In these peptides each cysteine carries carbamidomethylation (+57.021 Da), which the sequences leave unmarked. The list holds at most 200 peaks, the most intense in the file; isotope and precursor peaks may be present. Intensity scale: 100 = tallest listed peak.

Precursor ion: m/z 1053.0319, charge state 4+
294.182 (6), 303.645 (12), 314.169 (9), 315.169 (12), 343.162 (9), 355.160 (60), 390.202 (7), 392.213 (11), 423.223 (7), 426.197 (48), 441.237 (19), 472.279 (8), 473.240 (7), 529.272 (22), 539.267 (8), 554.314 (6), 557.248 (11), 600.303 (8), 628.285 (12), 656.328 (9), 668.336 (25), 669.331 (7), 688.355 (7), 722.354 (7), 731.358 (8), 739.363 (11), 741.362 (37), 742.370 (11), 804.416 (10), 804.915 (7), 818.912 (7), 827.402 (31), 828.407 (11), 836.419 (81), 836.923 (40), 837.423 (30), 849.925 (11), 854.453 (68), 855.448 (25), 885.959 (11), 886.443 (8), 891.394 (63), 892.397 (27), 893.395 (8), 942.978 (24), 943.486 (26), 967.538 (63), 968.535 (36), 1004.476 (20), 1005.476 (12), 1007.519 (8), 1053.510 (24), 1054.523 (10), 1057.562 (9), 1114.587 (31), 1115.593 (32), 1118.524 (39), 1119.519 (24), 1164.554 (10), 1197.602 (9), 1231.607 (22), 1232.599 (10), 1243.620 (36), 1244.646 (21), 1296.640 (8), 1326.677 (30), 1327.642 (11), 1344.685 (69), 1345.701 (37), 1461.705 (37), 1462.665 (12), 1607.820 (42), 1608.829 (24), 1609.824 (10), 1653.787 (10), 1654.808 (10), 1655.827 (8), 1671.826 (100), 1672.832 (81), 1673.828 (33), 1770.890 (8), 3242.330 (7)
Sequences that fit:
#1 FGNTHALILFETPQEALEAIEGGVPITELNIGSM(ox)AHSTGK [99%]
Elemental formula: C186H294N48O61S | Theoretical neutral mass: 4208.1100 Da | Mass error: -2.7 ppm | Bond coverage: 21 of 39 | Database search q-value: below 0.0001 | Protein's organism: Streptococcus mutans | Precursor neutral mass: 4208.098 Da
Peak assignments: 1671.826 y16+, 836.419 y16++, 1672.832 y16+ isotope, 1344.685 b12+, 854.453 b8+, 967.538 b9+, 891.394 y9+, 355.160 int. PQE, 426.197 int. PQEA, 836.923 y16++ isotope, 1118.524 y11+, 741.362 b7+, 1461.705 y14+, 968.535 b9+ isotope, 1243.620 b11+, 1673.828 y16+ 2nd isotope, 1115.593 b10+ isotope, 1114.587 b10+, 827.402 y16-H2O++, 1326.677 b12-H2O+, 837.423 y16++ 2nd isotope, 892.397 y9+ isotope, 943.486 y19++ isotope, 942.978 y19++, 1119.519 y11+ isotope, 1231.607 y12+, 529.272 y5+, 1004.476 y10+, 628.285 b6+, 1005.476 y10+ isotope, 392.213 y4+, 1327.642 b12-NH3+, 557.248 b5+, 849.925 b15++, 885.959 y17++, 742.370 b7+ isotope, 1054.523 y11-CH4SO+, 804.416 y16-CH4SO++, 343.162 int. EGGV, 314.169 int. EAL, 893.395 y9+ 2nd isotope, 600.303 y6+, 1770.890 y17+, 1007.519 y20++, 731.358 y14++, 722.354 y14-H2O++, 804.915 y16-CH4SO++ isotope, 390.202 int. LFE, 554.314 int. PITEL

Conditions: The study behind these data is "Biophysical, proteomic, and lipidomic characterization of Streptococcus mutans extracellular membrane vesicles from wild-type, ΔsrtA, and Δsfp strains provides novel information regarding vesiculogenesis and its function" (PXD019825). The sample analysed here came from Streptococcus mutans serotype C. Experimental condition: material: cytoplasmic membrane; medium: Terleckyj defined medium; genotype: srtA deletion. Enzyme: trypsin. The mass spectrometer used for acquisition was Q Exactive HF.